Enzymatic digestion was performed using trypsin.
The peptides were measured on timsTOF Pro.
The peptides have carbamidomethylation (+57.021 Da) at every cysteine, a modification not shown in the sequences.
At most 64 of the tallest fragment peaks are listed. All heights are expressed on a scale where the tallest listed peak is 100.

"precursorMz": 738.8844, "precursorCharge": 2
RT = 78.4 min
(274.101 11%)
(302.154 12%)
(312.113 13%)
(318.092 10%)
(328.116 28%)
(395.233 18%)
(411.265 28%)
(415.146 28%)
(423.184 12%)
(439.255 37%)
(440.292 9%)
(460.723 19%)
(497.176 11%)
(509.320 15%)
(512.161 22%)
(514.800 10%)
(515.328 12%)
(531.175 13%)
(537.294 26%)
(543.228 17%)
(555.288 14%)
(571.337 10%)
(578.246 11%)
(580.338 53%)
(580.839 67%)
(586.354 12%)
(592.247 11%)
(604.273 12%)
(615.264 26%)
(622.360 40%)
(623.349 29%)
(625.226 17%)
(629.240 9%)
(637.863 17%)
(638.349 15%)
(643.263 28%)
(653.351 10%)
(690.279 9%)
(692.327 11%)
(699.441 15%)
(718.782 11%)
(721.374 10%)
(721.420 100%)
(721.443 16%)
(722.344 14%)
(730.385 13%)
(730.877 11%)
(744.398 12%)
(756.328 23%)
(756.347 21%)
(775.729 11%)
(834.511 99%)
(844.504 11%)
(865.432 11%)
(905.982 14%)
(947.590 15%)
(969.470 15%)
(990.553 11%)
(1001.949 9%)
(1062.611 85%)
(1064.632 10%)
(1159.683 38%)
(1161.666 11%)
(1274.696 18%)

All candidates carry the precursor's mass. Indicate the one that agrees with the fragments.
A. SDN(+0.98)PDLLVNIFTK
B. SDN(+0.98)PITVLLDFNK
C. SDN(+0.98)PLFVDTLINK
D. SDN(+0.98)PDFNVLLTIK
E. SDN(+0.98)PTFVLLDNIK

SDN(+0.98)PDLLVNIFTK, candidate A. The counts of b and y ions that match are 15 for A, 7 for B, 7 for C, 8 for D and 7 for E.

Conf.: firm, 98%
Peak assignments: 721.420 [y6], 834.511 [y7], 1062.611 [y9], 580.839 [y10 2+ 13C], 580.338 [y10 2+], 622.360 [y5], 1159.683 [y10], 439.255 [internal PDLL], 643.263 [b6], 328.116 [internal DN(+0.98)P], 415.146 [b4], 615.264 [a6], 512.161 [b5-H2O], 756.347 [b7], 1274.696 [y11], 395.233 [y3], 637.863 [y11 2+], 947.590 [y8], 969.470 [b9], 318.092 [b3], 571.337 [y10-H2O 2+]